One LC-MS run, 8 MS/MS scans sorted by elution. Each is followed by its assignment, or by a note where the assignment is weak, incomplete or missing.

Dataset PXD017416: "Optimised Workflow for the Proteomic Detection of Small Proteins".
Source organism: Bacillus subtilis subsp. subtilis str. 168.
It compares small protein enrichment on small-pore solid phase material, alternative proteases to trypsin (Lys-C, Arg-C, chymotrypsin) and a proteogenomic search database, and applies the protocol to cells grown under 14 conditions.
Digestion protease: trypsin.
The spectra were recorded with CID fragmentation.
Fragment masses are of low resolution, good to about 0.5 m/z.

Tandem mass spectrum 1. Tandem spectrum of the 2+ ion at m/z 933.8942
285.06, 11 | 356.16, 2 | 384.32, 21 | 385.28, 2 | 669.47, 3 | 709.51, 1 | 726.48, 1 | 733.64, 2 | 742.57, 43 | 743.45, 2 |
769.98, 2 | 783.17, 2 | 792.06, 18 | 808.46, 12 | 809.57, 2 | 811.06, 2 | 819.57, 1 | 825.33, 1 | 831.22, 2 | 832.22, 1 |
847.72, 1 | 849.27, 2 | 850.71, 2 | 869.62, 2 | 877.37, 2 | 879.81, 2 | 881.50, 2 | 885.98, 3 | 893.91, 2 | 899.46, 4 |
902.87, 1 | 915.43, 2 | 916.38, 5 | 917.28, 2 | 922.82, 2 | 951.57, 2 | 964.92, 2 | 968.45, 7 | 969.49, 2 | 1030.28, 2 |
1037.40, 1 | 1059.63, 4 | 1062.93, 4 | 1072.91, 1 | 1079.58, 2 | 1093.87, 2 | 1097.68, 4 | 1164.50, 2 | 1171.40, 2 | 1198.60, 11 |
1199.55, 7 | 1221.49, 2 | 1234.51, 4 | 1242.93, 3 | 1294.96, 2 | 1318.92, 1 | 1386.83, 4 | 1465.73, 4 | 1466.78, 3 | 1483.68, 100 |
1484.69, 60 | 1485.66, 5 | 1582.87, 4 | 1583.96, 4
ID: (cam)-LNVPGMTEC(cam)PSC(cam)GEMK
Probability: 65%
Alternatives: other [35%]
Assignments:
285.06, 11 unassigned | 356.16, 2 unassigned | 384.32, 21 b3 | 385.28, 2 b3 iso1 | 669.47, 3 b6 | 709.51, 1 unassigned | 726.48, 1 unassigned | 733.64, 2 unassigned | 742.57, 43 y13++ | 743.45, 2 unassigned |
769.98, 2 unassigned | 783.17, 2 unassigned | 792.06, 18 y14++ | 808.46, 12 y7 | 809.57, 2 y7 iso1 | 811.06, 2 unassigned | 819.57, 1 unassigned | 825.33, 1 unassigned | 831.22, 2 unassigned | 832.22, 1 unassigned |
847.72, 1 unassigned | 849.27, 2 unassigned | 850.71, 2 unassigned | 869.62, 2 unassigned | 877.37, 2 unassigned | 879.81, 2 unassigned | 881.50, 2 b8-H2O | 885.98, 3 unassigned | 893.91, 2 unassigned | 899.46, 4 b8 |
902.87, 1 unassigned | 915.43, 2 unassigned | 916.38, 5 unassigned | 917.28, 2 unassigned | 922.82, 2 unassigned | 951.57, 2 unassigned | 964.92, 2 unassigned | 968.45, 7 y8 | 969.49, 2 y8 iso1 | 1030.28, 2 unassigned |
1037.40, 1 unassigned | 1059.63, 4 b9 | 1062.93, 4 unassigned | 1072.91, 1 unassigned | 1079.58, 2 unassigned | 1093.87, 2 unassigned | 1097.68, 4 unassigned | 1164.50, 2 unassigned | 1171.40, 2 unassigned | 1198.60, 11 y10 |
1199.55, 7 y10 iso1 | 1221.49, 2 unassigned | 1234.51, 4 unassigned | 1242.93, 3 unassigned | 1294.96, 2 unassigned | 1318.92, 1 unassigned | 1386.83, 4 unassigned | 1465.73, 4 y13-H2O | 1466.78, 3 y13-H2O iso1 | 1483.68, 100 y13 |
1484.69, 60 y13 iso1 | 1485.66, 5 unassigned | 1582.87, 4 y14 | 1583.96, 4 y14 iso1

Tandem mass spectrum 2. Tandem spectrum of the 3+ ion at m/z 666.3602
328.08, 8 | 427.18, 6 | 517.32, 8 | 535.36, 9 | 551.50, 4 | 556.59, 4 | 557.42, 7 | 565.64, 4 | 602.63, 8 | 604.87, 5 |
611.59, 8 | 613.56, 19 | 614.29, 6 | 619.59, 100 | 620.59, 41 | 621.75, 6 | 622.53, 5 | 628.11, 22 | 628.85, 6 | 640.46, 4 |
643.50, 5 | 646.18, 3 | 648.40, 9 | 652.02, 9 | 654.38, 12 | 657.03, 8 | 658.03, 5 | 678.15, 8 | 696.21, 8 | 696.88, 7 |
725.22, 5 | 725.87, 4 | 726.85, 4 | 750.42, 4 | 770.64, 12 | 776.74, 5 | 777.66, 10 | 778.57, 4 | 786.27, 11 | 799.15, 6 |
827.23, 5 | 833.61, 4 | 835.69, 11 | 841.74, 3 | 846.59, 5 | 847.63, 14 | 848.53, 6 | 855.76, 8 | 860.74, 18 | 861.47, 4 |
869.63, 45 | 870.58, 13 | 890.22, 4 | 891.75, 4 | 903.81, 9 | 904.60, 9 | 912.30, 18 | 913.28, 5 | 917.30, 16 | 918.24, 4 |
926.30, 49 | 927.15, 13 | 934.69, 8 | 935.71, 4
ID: unknown

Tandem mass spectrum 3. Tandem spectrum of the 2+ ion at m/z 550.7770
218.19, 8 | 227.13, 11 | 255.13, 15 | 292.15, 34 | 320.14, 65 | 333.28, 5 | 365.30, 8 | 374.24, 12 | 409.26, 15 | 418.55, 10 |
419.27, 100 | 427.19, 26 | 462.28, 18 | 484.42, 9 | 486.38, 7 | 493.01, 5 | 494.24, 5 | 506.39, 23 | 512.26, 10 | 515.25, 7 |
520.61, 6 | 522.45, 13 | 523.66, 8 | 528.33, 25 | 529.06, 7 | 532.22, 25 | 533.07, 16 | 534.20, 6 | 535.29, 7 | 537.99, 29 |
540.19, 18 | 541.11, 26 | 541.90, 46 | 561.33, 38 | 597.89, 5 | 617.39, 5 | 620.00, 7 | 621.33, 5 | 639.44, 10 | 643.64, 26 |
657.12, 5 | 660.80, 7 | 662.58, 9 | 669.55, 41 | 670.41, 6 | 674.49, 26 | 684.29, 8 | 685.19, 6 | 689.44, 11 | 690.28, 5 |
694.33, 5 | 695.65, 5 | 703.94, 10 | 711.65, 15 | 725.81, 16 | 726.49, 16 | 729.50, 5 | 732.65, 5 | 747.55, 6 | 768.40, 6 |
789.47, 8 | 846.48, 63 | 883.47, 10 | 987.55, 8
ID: no peptide assigned

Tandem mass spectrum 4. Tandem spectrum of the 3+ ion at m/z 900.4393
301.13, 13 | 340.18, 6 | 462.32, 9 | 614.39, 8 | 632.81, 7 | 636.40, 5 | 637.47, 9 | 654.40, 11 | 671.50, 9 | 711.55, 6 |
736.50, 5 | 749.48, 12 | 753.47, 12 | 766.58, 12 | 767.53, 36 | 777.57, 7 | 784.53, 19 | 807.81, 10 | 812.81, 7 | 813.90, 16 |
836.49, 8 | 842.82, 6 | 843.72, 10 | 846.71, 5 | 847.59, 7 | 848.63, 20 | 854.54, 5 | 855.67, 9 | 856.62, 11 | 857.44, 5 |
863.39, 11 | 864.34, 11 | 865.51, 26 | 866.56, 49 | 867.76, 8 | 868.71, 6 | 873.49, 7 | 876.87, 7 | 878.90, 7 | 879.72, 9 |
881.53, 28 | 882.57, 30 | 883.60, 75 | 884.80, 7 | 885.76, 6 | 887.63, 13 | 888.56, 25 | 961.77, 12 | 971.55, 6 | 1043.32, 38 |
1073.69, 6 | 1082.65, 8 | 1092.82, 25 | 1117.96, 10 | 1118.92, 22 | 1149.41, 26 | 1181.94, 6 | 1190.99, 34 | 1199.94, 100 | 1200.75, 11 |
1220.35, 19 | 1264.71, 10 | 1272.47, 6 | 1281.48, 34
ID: HYTLVYN(deam)PFLADTNSSNTEERVK
Probability: 35%
Alternatives: HYTLVYNPFLADTNSSNTEERVK selected as M+1 [30%]; HYTLVYNPFLADTNSSN(deam)TEERVK [10%]; HYTLVYNPFLADTN(deam)SSNTEERVK [5%]; other [20%]
Either deamidation, or the instrument picked a heavier isotope.
Assignments (best match):
301.13, 13 b2 | 340.18, 6 unassigned | 462.32, 9 unassigned | 614.39, 8 b5 | 632.81, 7 y11++ | 636.40, 5 unassigned | 637.47, 9 unassigned | 654.40, 11 unassigned | 671.50, 9 unassigned | 711.55, 6 unassigned |
736.50, 5 unassigned | 749.48, 12 a6 | 753.47, 12 unassigned | 766.58, 12 unassigned | 767.53, 36 unassigned | 777.57, 7 b6 | 784.53, 19 unassigned | 807.81, 10 unassigned | 812.81, 7 unassigned | 813.90, 16 unassigned |
836.49, 8 unassigned | 842.82, 6 unassigned | 843.72, 10 unassigned | 846.71, 5 unassigned | 847.59, 7 unassigned | 848.63, 20 unassigned | 854.54, 5 unassigned | 855.67, 9 unassigned | 856.62, 11 unassigned | 857.44, 5 unassigned |
863.39, 11 unassigned | 864.34, 11 a7 | 865.51, 26 unassigned | 866.56, 49 unassigned | 867.76, 8 unassigned | 868.71, 6 unassigned | 873.49, 7 unassigned | 876.87, 7 unassigned | 878.90, 7 unassigned | 879.72, 9 unassigned |
881.53, 28 unassigned | 882.57, 30 unassigned | 883.60, 75 unassigned | 884.80, 7 unassigned | 885.76, 6 unassigned | 887.63, 13 unassigned | 888.56, 25 unassigned | 961.77, 12 unassigned | 971.55, 6 b8-H2O | 1043.32, 38 y18++ |
1073.69, 6 unassigned | 1082.65, 8 unassigned | 1092.82, 25 unassigned | 1117.96, 10 unassigned | 1118.92, 22 unassigned | 1149.41, 26 b20++ or y20++ | 1181.94, 6 unassigned | 1190.99, 34 unassigned | 1199.94, 100 y21++ | 1200.75, 11 unassigned |
1220.35, 19 unassigned | 1264.71, 10 y11 | 1272.47, 6 unassigned | 1281.48, 34 y22++

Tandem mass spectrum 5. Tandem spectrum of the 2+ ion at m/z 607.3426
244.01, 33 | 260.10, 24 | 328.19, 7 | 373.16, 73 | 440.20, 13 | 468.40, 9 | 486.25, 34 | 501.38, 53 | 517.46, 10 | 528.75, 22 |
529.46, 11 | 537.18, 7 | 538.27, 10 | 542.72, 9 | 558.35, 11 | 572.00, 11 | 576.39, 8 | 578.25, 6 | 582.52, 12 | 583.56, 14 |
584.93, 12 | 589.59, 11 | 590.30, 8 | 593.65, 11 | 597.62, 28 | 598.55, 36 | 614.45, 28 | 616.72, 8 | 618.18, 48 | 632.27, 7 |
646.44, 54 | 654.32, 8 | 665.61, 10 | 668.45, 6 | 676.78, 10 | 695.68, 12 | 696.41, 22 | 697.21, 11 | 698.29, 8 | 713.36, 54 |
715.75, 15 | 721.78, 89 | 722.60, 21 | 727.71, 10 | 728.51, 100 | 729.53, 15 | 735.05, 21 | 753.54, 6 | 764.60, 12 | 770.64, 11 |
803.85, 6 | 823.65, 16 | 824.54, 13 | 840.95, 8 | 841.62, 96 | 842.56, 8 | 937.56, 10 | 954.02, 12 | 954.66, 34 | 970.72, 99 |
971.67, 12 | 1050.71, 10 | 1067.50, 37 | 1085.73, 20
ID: AD(cam)ELNLQILK
Probability: 45%
Alternatives: (cam)-ADELNLQILK [20%]; other [35%]
Same sequence; the site is what is uncertain.
Assignments (best match):
244.01, 33 b2 | 260.10, 24 y2 | 328.19, 7 unassigned | 373.16, 73 b3 | 440.20, 13 unassigned | 468.40, 9 b4-H2O | 486.25, 34 b4 | 501.38, 53 y4 | 517.46, 10 unassigned | 528.75, 22 unassigned |
529.46, 11 unassigned | 537.18, 7 unassigned | 538.27, 10 unassigned | 542.72, 9 unassigned | 558.35, 11 unassigned | 572.00, 11 y9++ | 576.39, 8 unassigned | 578.25, 6 unassigned | 582.52, 12 unassigned | 583.56, 14 unassigned |
584.93, 12 unassigned | 589.59, 11 unassigned | 590.30, 8 unassigned | 593.65, 11 unassigned | 597.62, 28 unassigned | 598.55, 36 p-H2O++ | 614.45, 28 y5 | 616.72, 8 unassigned | 618.18, 48 unassigned | 632.27, 7 unassigned |
646.44, 54 unassigned | 654.32, 8 unassigned | 665.61, 10 unassigned | 668.45, 6 unassigned | 676.78, 10 unassigned | 695.68, 12 unassigned | 696.41, 22 b6-NH3 | 697.21, 11 unassigned | 698.29, 8 unassigned | 713.36, 54 b6 |
715.75, 15 unassigned | 721.78, 89 unassigned | 722.60, 21 unassigned | 727.71, 10 unassigned | 728.51, 100 y6 | 729.53, 15 y6 iso1 | 735.05, 21 unassigned | 753.54, 6 unassigned | 764.60, 12 unassigned | 770.64, 11 unassigned |
803.85, 6 unassigned | 823.65, 16 unassigned | 824.54, 13 unassigned | 840.95, 8 unassigned | 841.62, 96 y7 | 842.56, 8 y7 iso1 | 937.56, 10 b8-NH3 | 954.02, 12 unassigned | 954.66, 34 b8 | 970.72, 99 y8 |
971.67, 12 y8 iso1 | 1050.71, 10 b9-NH3 | 1067.50, 37 b9 | 1085.73, 20 unassigned

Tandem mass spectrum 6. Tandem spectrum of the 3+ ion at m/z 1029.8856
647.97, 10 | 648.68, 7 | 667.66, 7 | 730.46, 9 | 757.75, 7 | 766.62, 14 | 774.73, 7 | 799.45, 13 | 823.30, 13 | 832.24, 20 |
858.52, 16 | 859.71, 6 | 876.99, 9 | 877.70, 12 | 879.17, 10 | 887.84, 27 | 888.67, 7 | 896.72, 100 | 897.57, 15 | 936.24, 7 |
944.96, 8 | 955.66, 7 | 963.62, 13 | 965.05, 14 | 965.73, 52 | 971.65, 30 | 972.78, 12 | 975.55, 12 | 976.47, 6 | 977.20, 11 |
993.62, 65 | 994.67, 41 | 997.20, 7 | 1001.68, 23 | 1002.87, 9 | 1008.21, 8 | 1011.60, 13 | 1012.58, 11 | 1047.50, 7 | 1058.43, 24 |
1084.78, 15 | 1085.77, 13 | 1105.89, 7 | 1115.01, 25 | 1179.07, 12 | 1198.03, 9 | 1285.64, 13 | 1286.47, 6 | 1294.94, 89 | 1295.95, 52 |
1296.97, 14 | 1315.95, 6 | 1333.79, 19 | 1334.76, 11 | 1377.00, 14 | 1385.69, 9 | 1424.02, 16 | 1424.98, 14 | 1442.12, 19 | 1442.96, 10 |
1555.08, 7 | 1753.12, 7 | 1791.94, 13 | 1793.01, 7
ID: EDTHIRLQPEN(deam)PTMEPIILQNVSILGK selected as M+1
Probability: 80%
Alternatives: EDTHIRLQPENPTMEPIILQNVSILGK selected as M+2 [5%]; other [15%]
Either deamidation, or the instrument picked a heavier isotope.
Assignments (best match):
647.97, 10 y12++ | 648.68, 7 unassigned | 667.66, 7 unassigned | 730.46, 9 y7 | 757.75, 7 unassigned | 766.62, 14 unassigned | 774.73, 7 unassigned | 799.45, 13 unassigned | 823.30, 13 unassigned | 832.24, 20 unassigned |
858.52, 16 y8 | 859.71, 6 y8 iso1 | 876.99, 9 y16++ | 877.70, 12 unassigned | 879.17, 10 unassigned | 887.84, 27 unassigned | 888.67, 7 unassigned | 896.72, 100 b15++ | 897.57, 15 unassigned | 936.24, 7 unassigned |
944.96, 8 unassigned | 955.66, 7 unassigned | 963.62, 13 unassigned | 965.05, 14 unassigned | 965.73, 52 unassigned | 971.65, 30 y9 | 972.78, 12 y9 iso1 | 975.55, 12 b8-H2O | 976.47, 6 b8-H2O iso1 | 977.20, 11 unassigned |
993.62, 65 b8 | 994.67, 41 b8 iso1 | 997.20, 7 unassigned | 1001.68, 23 unassigned | 1002.87, 9 unassigned | 1008.21, 8 unassigned | 1011.60, 13 unassigned | 1012.58, 11 unassigned | 1047.50, 7 unassigned | 1058.43, 24 unassigned |
1084.78, 15 y10 | 1085.77, 13 y10 iso1 | 1105.89, 7 unassigned | 1115.01, 25 unassigned | 1179.07, 12 b20++ | 1198.03, 9 unassigned | 1285.64, 13 b22++ | 1286.47, 6 unassigned | 1294.94, 89 y12 | 1295.95, 52 y12 iso1 |
1296.97, 14 unassigned | 1315.95, 6 unassigned | 1333.79, 19 unassigned | 1334.76, 11 unassigned | 1377.00, 14 b24-H2O++ | 1385.69, 9 b24++ | 1424.02, 16 y13 | 1424.98, 14 y13 iso1 | 1442.12, 19 unassigned | 1442.96, 10 unassigned |
1555.08, 7 y14 | 1753.12, 7 y16 | 1791.94, 13 unassigned | 1793.01, 7 unassigned

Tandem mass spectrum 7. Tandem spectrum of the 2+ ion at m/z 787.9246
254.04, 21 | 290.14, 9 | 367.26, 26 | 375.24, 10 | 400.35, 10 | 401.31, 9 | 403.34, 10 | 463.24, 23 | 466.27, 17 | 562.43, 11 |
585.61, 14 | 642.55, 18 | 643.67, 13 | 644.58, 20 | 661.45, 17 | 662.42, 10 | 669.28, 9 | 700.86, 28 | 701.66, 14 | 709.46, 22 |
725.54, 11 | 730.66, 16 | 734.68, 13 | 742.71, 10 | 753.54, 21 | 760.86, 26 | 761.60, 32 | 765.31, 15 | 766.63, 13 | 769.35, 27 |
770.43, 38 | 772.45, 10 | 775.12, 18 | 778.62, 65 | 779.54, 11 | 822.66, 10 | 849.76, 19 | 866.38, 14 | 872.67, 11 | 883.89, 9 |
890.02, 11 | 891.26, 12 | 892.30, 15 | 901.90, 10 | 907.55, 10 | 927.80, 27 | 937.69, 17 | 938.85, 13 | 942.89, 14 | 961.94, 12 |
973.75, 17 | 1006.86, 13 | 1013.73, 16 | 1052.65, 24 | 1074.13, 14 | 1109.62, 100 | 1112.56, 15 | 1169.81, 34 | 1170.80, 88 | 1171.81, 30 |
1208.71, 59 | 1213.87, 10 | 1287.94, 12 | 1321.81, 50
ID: (+26)-VQLVGDDLFVTNTK
Probability: 85%
Alternatives: other [15%]
Calculated monoisotopic mass: 1573.8352 Da
Cleavages seen: 10 of 13
Stretches of unproven order: V1-Q2, N12-K14
Assignments:
254.04, 21 b2 | 290.14, 9 unassigned | 367.26, 26 b3 | 375.24, 10 unassigned | 400.35, 10 unassigned | 401.31, 9 unassigned | 403.34, 10 unassigned | 463.24, 23 y4 | 466.27, 17 b4 | 562.43, 11 y5 |
585.61, 14 unassigned | 642.55, 18 unassigned | 643.67, 13 unassigned | 644.58, 20 unassigned | 661.45, 17 y12++ | 662.42, 10 unassigned | 669.28, 9 unassigned | 700.86, 28 unassigned | 701.66, 14 unassigned | 709.46, 22 y6 |
725.54, 11 y13++ or a7 | 730.66, 16 unassigned | 734.68, 13 unassigned | 742.71, 10 unassigned | 753.54, 21 b7 | 760.86, 26 unassigned | 761.60, 32 unassigned | 765.31, 15 unassigned | 766.63, 13 unassigned | 769.35, 27 unassigned |
770.43, 38 unassigned | 772.45, 10 unassigned | 775.12, 18 unassigned | 778.62, 65 p-H2O++ | 779.54, 11 unassigned | 822.66, 10 y7 | 849.76, 19 unassigned | 866.38, 14 b8 | 872.67, 11 unassigned | 883.89, 9 unassigned |
890.02, 11 unassigned | 891.26, 12 unassigned | 892.30, 15 unassigned | 901.90, 10 unassigned | 907.55, 10 unassigned | 927.80, 27 unassigned | 937.69, 17 y8 | 938.85, 13 y8 iso1 | 942.89, 14 unassigned | 961.94, 12 unassigned |
973.75, 17 unassigned | 1006.86, 13 unassigned | 1013.73, 16 b9 | 1052.65, 24 y9 | 1074.13, 14 unassigned | 1109.62, 100 y10 | 1112.56, 15 b10 | 1169.81, 34 unassigned | 1170.80, 88 unassigned | 1171.81, 30 unassigned |
1208.71, 59 y11 | 1213.87, 10 b11 | 1287.94, 12 unassigned | 1321.81, 50 y12

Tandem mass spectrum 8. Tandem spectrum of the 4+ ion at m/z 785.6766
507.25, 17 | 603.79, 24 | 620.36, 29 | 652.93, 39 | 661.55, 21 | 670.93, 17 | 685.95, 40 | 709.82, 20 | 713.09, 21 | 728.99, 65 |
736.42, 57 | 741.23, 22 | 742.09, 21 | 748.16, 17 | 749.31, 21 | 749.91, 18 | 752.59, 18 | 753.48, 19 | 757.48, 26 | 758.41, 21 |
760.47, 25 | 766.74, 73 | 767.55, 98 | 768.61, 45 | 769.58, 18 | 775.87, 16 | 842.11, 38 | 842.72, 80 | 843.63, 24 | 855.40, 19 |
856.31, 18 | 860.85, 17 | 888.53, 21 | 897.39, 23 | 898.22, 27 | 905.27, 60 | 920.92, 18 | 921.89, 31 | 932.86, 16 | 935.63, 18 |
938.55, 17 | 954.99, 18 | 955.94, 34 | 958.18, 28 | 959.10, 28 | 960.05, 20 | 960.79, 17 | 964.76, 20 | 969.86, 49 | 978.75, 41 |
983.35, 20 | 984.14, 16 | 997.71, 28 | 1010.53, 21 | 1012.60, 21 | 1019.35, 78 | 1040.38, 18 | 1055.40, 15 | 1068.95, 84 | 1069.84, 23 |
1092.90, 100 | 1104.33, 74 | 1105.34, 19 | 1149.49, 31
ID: ARIGITHFAQSELGDIVFVELPEVGAEIK selected as M+1
Probability: 35%
Alternatives: other [65%]
Assignments:
507.25, 17 unassigned | 603.79, 24 unassigned | 620.36, 29 unassigned | 652.93, 39 b18+++ | 661.55, 21 unassigned | 670.93, 17 unassigned | 685.95, 40 b19+++ | 709.82, 20 unassigned | 713.09, 21 b13++ | 728.99, 65 b20+++ |
736.42, 57 unassigned | 741.23, 22 unassigned | 742.09, 21 unassigned | 748.16, 17 unassigned | 749.31, 21 unassigned | 749.91, 18 unassigned | 752.59, 18 unassigned | 753.48, 19 unassigned | 757.48, 26 unassigned | 758.41, 21 unassigned |
760.47, 25 unassigned | 766.74, 73 b21+++ | 767.55, 98 unassigned | 768.61, 45 unassigned | 769.58, 18 unassigned | 775.87, 16 unassigned | 842.11, 38 b23+++ | 842.72, 80 y8 | 843.63, 24 y8 iso1 | 855.40, 19 unassigned |
856.31, 18 unassigned | 860.85, 17 unassigned | 888.53, 21 unassigned | 897.39, 23 unassigned | 898.22, 27 unassigned | 905.27, 60 b17++ | 920.92, 18 unassigned | 921.89, 31 unassigned | 932.86, 16 unassigned | 935.63, 18 unassigned |
938.55, 17 unassigned | 954.99, 18 unassigned | 955.94, 34 y9 | 958.18, 28 unassigned | 959.10, 28 unassigned | 960.05, 20 unassigned | 960.79, 17 unassigned | 964.76, 20 unassigned | 969.86, 49 unassigned | 978.75, 41 b18++ |
983.35, 20 unassigned | 984.14, 16 unassigned | 997.71, 28 unassigned | 1010.53, 21 unassigned | 1012.60, 21 unassigned | 1019.35, 78 unassigned | 1040.38, 18 unassigned | 1055.40, 15 unassigned | 1068.95, 84 unassigned | 1069.84, 23 unassigned |
1092.90, 100 b20++ | 1104.33, 74 unassigned | 1105.34, 19 unassigned | 1149.49, 31 b21++